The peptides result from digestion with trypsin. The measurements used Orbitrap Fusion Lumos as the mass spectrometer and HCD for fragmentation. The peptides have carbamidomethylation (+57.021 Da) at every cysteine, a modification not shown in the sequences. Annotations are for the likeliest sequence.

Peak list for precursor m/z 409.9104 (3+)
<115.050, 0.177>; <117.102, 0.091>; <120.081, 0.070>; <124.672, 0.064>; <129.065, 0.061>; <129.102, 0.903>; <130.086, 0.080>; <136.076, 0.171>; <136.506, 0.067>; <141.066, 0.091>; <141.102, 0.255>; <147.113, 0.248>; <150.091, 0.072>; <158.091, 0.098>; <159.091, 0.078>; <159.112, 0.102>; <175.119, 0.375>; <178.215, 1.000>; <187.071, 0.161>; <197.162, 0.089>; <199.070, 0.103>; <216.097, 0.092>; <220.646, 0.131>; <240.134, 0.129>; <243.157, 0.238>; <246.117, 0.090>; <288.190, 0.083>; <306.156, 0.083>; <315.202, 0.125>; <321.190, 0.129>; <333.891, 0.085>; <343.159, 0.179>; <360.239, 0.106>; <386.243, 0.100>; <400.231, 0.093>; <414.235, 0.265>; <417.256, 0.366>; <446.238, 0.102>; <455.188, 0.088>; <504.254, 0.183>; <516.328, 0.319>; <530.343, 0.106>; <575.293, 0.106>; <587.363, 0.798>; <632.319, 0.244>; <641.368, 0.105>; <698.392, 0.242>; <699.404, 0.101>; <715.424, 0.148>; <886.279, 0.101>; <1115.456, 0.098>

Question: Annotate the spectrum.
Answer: 587.363 = y(4), 175.119 = y(1), 417.256 = y(2), 516.328 = y(3), 414.235 = b(4), 698.392 = y(5)-NH3, 715.424 = y(5), 321.190 = b(6)++, 315.202 = a(3), 641.368 = b(6), 386.243 = a(4), 158.091 = y(1)-NH3, 400.231 = y(2)-NH3

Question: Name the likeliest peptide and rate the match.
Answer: VKDAVQAVK(+114.04)R
Confidence: 0.98

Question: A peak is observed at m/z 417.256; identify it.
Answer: The peak at m/z 417.256 is the ion y(2), which here means the last 2 residues (KR), charge 1+.

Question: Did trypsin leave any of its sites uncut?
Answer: 1 found, after K2.

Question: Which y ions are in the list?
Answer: y1, y2, y3, y4 and y5.

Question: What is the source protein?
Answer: Protein odr-4 homolog (ODR4, Q5SWX8), residues 298 to 307.